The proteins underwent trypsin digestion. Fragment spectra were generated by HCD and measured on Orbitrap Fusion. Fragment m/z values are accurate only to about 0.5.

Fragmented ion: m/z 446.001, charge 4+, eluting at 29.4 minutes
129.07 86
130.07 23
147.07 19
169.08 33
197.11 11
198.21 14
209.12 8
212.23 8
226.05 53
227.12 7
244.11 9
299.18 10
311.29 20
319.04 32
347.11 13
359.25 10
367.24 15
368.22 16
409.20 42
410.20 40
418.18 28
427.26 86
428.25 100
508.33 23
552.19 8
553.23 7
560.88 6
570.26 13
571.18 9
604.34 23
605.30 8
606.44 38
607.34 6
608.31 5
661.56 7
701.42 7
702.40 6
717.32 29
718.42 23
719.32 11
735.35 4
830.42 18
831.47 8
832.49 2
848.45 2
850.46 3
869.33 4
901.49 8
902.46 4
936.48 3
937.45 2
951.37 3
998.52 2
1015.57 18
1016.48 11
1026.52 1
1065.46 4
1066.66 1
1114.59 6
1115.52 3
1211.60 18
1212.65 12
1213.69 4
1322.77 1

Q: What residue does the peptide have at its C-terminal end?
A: Lysine, symbol K.

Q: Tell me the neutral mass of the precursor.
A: Take the m/z, subtract 1.00728, multiply what remains by 4, and you get 1779.975 Da.

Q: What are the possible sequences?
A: TDKPQPVNALLKEAEK
ID confidence: 0.99

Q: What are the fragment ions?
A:
y1-H2O 129.07
y1 147.07
y3 347.11
y6++ 359.25
y9++ 508.33
b5-H2O 552.19
y15+++ 560.88
b5 570.26
y5 604.34
y5 M+1 605.30
y11++ 606.44
y12-H2O++ 661.56
y6 717.32
y7 830.42
y8 901.49
y8 M+1 902.46
b9 951.37
y9-NH3 998.52
y9 1015.57
y9 M+1 1016.48
y10 1114.59
y10 M+1 1115.52
y11 1211.60
y11 M+1 1212.65

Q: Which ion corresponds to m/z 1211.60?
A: The ion at m/z 1211.60 is y11, corresponding to the last 11 residues (PVNALLKEAEK), charge 1+.

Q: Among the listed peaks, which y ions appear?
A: y1, y3, y5, y6, y7, y8, y9, y10, y11 and y15.

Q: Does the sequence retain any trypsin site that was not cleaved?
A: The enzyme failed to cut after K12, giving a count of 1.